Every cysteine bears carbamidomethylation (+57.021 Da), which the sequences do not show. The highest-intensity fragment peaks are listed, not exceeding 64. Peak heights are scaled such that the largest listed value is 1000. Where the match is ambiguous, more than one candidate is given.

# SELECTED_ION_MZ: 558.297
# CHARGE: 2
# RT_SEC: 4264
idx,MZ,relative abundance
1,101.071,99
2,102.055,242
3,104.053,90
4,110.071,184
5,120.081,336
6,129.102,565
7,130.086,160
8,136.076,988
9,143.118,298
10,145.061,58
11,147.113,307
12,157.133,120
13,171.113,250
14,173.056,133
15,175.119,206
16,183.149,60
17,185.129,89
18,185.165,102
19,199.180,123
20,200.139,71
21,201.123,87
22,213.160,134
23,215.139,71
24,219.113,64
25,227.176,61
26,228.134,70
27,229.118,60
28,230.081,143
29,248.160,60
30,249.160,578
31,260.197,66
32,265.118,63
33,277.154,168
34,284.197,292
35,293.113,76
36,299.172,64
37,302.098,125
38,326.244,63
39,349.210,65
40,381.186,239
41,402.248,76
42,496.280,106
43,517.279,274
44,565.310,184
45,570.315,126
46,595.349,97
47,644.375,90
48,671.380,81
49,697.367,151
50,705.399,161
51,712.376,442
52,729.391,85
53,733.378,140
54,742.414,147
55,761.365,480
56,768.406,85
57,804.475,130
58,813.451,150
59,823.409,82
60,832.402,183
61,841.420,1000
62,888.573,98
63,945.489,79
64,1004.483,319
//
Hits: {"GLLAPM[Oxidation]PWSK": "99%"}
Modified residues: oxidation on M6; Chemical formula: C52H82N12O13S; Explained intensity: 29%; Bond coverage: 5 of 9; Residues the ladder does not order: G1-L2, P5-M6, P7-S9
Marked peaks:
104.053  imm M
129.102  y1-H2O
130.086  y1-NH3
143.118  a2
147.113  y1
171.113  b2
284.197  b3
381.186  y6++
517.279  y4
697.367  y6-CH4SO
761.365  y6
768.406  y7-CH4SO
832.402  y7
945.489  y8

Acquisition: Proteolysis: trypsin. The instrument was Orbitrap Exploris 480, and the fragmentation method was HCD.